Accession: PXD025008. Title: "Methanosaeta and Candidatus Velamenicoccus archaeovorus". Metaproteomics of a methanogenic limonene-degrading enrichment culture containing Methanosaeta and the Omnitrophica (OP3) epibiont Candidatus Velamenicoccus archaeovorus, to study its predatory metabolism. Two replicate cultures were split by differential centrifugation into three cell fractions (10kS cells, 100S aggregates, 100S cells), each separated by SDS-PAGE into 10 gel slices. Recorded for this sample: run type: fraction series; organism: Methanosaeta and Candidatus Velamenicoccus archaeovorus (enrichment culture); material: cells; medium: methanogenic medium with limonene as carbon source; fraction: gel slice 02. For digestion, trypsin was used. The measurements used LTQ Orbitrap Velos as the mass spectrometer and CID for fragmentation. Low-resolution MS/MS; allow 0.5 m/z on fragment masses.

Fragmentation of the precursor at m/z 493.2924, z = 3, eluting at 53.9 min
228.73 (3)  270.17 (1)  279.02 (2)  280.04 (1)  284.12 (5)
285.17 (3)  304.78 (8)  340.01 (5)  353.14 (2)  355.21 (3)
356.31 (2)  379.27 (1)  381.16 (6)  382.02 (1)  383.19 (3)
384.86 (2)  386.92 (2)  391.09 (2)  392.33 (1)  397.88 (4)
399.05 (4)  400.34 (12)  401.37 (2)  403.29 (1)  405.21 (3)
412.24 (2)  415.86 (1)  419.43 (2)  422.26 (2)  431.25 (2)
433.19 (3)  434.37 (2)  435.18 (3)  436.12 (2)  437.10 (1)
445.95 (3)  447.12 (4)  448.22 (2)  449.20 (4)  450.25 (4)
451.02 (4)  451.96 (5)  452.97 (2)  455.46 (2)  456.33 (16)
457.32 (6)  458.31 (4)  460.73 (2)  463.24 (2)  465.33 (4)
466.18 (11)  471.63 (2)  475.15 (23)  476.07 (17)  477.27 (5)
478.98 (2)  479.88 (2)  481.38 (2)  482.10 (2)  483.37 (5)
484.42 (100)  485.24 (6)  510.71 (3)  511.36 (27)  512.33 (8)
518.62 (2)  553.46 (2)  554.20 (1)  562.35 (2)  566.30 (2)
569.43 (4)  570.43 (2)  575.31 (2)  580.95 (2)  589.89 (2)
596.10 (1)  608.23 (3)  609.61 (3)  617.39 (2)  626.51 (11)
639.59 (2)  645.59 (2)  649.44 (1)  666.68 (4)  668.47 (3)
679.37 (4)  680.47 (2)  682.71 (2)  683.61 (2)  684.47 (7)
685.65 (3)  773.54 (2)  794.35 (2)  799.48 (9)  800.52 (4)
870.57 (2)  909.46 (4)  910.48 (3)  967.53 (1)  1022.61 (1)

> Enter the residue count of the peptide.
It has 14 residues.

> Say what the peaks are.
b3 = 355.21 | y7^2 = 400.34 | y4 = 456.33 | y4 isotope = 457.32 | y9-H2O^2 = 475.15 | y9^2 = 484.42 | b5 = 511.36 | b5 isotope = 512.33 | y5 = 569.43 | y5 isotope = 570.43 | y12^2 = 626.51 | b7 = 679.37 | b7 isotope = 680.47 | y6 = 684.47 | y6 isotope = 685.65 | y7 = 799.48 | y7 isotope = 800.52 | b9 = 909.46 | b9 isotope = 910.48

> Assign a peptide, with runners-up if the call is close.
ILQGVPADDIPVIK
Confidence in the match: 99%
Not ruled out: n/a